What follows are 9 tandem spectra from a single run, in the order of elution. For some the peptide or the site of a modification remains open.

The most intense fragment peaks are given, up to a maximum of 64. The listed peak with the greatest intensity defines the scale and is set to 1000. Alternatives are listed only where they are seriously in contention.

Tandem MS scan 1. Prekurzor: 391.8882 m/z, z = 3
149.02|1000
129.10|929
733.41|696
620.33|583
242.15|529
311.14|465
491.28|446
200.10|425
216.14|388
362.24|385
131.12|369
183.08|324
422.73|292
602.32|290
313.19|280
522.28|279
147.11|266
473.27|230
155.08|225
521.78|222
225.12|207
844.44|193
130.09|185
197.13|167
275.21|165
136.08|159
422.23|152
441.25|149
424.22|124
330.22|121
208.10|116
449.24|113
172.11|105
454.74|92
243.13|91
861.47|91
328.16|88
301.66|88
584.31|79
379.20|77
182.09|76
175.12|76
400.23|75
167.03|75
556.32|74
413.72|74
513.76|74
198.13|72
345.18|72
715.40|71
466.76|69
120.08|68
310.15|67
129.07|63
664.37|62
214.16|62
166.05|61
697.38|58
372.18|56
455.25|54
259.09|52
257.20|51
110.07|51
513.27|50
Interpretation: LQAQLEESKK
Posterior probability: 0.99
Peak identities: 129.10 y1-H2O, 130.09 y1-NH3, 147.11 y1, 172.11 int QA-CO, 198.13 int SK-H2O, 200.10 int QA, 214.16 a2, 216.14 int SK, 225.12 b2-NH3, 242.15 b2, 243.13 int LE, 257.20 y2-H2O, 259.09 int EE, 275.21 y2, 301.66 y5-H2O²⁺, 313.19 b3, 328.16 int QAQ, 345.18 int ESK, 362.24 y3, 372.18 int LEE, 422.23 y7-H2O²⁺, 422.73 y7-NH3²⁺, 424.22 b4-NH3, 441.25 b4, 466.76 y8²⁺, 473.27 y4-H2O, 491.28 y4, 521.78 y9-H2O²⁺, 522.28 y9-NH3²⁺, 602.32 y5-H2O, 620.33 y5, 715.40 y6-H2O, 733.41 y6, 844.44 y7-NH3, 861.47 y7

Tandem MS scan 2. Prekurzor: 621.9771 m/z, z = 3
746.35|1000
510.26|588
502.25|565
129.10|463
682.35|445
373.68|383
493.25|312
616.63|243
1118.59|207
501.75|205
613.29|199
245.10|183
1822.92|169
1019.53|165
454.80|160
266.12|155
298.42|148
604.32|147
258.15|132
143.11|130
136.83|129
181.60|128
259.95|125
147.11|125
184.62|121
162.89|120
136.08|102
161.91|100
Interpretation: KVKEQYQDVPM[Oxidation]PEEK
Posterior probability: 0.90
Peak identities: 129.10 y1-H2O, 136.08 Y immonium, 147.11 y1, 245.10 int PM[Oxidation], 258.15 y2-H2O, 373.68 y6²⁺, 501.75 b8-NH3²⁺, 502.25 y4, 510.26 b8²⁺, 682.35 y6-CH4SO, 746.35 y6, 1019.53 b8, 1118.59 b9

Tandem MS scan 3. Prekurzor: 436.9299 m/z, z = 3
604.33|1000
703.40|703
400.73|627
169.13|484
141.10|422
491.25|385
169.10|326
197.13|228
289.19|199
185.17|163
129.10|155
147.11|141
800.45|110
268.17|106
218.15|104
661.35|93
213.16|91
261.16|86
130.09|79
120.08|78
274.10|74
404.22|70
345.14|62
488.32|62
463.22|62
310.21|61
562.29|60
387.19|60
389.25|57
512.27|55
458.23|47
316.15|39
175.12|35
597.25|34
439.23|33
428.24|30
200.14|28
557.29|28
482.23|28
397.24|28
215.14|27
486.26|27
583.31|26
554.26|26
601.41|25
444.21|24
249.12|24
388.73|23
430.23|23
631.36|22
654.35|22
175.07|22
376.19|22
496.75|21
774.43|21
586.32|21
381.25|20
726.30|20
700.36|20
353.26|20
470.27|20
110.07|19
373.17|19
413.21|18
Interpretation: KIQHSNIVTLR
Posterior probability: 0.90
Peak identities: 110.07 H immonium, 175.12 y1, 389.25 y3, 470.27 y8²⁺, 488.32 y4, 601.41 y5

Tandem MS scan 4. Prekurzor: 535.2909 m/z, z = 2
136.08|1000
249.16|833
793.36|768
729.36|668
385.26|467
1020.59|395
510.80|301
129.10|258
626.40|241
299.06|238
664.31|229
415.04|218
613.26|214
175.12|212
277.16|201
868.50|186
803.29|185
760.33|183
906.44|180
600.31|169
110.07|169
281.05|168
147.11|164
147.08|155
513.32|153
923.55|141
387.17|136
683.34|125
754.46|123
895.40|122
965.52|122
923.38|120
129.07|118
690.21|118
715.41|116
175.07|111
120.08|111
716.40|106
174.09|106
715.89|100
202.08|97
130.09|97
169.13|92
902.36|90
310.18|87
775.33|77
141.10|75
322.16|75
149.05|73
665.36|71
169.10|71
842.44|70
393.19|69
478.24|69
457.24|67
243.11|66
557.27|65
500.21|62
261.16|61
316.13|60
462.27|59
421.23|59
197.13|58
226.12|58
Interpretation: NSNQLQPIR
Posterior probability: 0.90
Peak identities: 174.09 a2, 175.12 y1, 202.08 b2, 316.13 b3, 385.26 y3, 513.32 y4, 557.27 b5, 626.40 y5, 754.46 y6, 868.50 y7

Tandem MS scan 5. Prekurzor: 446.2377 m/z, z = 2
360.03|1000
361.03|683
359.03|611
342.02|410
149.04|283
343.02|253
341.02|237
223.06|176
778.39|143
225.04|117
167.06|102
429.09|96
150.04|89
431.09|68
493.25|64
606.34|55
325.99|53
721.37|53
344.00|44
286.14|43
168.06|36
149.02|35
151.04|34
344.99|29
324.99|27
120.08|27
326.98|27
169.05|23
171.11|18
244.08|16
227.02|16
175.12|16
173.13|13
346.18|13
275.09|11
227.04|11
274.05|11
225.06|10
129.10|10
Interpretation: IGDLFNGR
Posterior probability: 0.90
Peak identities: 120.08 F immonium, 171.11 b2, 175.12 y1, 286.14 b3, 346.18 y3, 493.25 y4, 606.34 y5, 721.37 y6, 778.39 y7

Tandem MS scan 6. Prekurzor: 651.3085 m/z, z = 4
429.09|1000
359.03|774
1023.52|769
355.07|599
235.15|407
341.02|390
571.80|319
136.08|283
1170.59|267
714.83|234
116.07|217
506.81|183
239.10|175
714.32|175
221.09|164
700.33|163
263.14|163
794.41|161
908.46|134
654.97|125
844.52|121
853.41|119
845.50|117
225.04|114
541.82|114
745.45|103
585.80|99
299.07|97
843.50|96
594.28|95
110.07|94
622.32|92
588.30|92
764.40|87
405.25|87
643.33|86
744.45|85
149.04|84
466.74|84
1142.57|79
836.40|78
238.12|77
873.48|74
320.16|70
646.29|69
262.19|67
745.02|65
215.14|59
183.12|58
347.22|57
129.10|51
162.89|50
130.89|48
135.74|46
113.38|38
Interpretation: RC[Carbamidomethyl]FKYDC[Carbamidomethyl]FLHPFHATPNTYK
Posterior probability: 0.60
Peak identities: 110.07 H immonium, 129.10 y1-H2O, 136.08 Y immonium, 263.14 y4²⁺, 588.30 y10²⁺, 622.32 y5, 714.32 b10²⁺, 714.83 b10²⁺ isotope, 794.41 y7, 836.40 b12²⁺

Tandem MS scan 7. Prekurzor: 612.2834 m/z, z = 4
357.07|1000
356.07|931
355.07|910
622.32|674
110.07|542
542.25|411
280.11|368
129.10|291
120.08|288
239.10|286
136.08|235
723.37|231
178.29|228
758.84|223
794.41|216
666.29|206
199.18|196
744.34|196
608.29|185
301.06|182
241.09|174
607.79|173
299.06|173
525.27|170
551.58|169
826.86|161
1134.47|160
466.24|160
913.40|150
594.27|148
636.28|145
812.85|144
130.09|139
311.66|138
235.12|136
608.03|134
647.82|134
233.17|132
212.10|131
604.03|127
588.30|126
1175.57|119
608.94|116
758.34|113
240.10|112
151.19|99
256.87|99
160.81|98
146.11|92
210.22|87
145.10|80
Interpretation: C[Carbamidomethyl]FKYDC[Carbamidomethyl]FLHPFHATPNTYK
Posterior probability: 0.90
Peak identities: 110.07 H immonium, 120.08 F immonium, 129.10 y1-H2O, 130.09 y1-NH3, 136.08 Y immonium, 280.11 a2, 311.66 y5²⁺, 466.24 y8²⁺, 525.27 y4, 551.58 b12³⁺, 588.30 y10²⁺, 607.79 precursor-H2O⁴⁺, 608.03 precursor-NH3⁴⁺, 608.29 precursor-NH3⁴⁺ isotope, 608.94 b14³⁺, 622.32 y5, 636.28 b9²⁺, 647.82 y11-H2O²⁺, 723.37 y6, 758.34 b11²⁺, 794.41 y7, 826.86 b12²⁺, 1134.47 b8, 1175.57 y10

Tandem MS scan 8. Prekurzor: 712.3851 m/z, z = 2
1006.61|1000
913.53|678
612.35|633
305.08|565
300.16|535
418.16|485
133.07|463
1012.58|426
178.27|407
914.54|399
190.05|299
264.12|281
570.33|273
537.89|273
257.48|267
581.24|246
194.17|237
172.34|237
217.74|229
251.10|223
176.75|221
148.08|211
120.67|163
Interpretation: [Acetyl]-M[Oxidation]DLPALLPAPTAR
Posterior probability: 0.90
Peak identities: 190.05 b1, 305.08 b2, 418.16 b3, 612.35 y6, 1006.61 y10

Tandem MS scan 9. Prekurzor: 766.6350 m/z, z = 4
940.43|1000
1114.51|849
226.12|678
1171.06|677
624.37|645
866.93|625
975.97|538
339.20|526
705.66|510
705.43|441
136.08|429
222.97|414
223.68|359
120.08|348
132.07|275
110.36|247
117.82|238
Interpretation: IATPQIVINYAM[Oxidation]FLEEHKYFEESFK
Posterior probability: 0.90
Peak identities: 120.08 F immonium, 136.08 Y immonium, 226.12 int PQ, 339.20 int PQI, 624.37 b6, 705.43 b7-H2O, 866.93 y13²⁺, 940.43 y14²⁺, 975.97 y15²⁺, 1114.51 y17²⁺, 1171.06 y18²⁺

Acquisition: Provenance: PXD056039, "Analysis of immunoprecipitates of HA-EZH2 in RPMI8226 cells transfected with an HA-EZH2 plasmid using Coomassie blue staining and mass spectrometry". Source species: Homo sapiens. Anti-HA immunoprecipitation from HA-EZH2-transfected RPMI8226 cells; SDS-PAGE, Coomassie-stained bands excised, reduced/alkylated, trypsin digested; nano-LC-MS/MS on LTQ Orbitrap with 1100 HPLC. Sample conditions: strain: RPMI8226; material: myeloma cell line immunoprecipitate; genotype: transfected with HA-EZH2 plasmid; treatment: anti-HA immunoprecipitation (bait HA-EZH2); extract: anti-HA immunoprecipitate, SDS-PAGE gel band, trypsin digest. Digestion of the proteins employed trypsin. The peptide ions were fragmented by HCD; the mass spectrometer was LTQ Orbitrap.